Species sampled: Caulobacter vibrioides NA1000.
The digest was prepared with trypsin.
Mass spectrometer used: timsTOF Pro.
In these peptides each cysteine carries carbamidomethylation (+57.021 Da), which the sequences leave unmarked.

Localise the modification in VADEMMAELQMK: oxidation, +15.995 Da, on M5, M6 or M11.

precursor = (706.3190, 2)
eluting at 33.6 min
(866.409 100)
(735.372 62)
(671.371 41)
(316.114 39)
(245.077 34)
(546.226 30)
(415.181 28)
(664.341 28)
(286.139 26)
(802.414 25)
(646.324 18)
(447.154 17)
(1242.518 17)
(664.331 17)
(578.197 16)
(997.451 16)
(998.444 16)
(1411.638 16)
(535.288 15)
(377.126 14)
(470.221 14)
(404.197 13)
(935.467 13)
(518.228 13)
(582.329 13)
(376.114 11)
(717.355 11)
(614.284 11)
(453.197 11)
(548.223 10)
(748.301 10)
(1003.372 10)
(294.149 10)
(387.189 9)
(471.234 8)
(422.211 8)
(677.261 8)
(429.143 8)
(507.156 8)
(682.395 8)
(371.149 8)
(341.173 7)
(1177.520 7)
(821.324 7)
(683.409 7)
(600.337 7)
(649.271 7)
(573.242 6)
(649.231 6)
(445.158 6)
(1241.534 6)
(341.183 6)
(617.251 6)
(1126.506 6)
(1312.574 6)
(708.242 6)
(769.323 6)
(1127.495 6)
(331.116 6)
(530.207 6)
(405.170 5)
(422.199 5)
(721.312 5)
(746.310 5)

The observation of y4 at 535.288, y5 at 664.331 and y6 at 735.372 is consistent with M11 and inconsistent with M6. On the basis of b5 at 546.226, y6 at 735.372 and y7 at 866.409, the site that fits is M11, not M5. The residue carrying it is M11: VADEMMAELQM(+15.99)K.

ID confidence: 99%
Peak assignments: 294.149 is y2 | 422.211 is y3 | 535.288 is y4 | 664.331 is y5 | 735.372 is y6 | 866.409 is y7 | 997.451 is y8 | 1126.506 is y9 | 1241.534 is y10 | 1312.574 is y11 | 286.139 is b3 | 415.181 is b4 | 546.226 is b5 | 677.261 is b6 | 748.301 is b7 | 404.197 is y3-H2O | 600.337 is y5-CH4SO | 646.324 is y5-H2O | 671.371 is y6-CH4SO | 717.355 is y6-H2O | 802.414 is y7-CH4SO | 1177.520 is y10-CH4SO | 387.189 is a4 | 518.228 is a5 | 649.271 is a6 | 245.077 is internal DE | 316.114 is internal ADE | 447.154 is internal ADEM | 507.156 is internal DEMM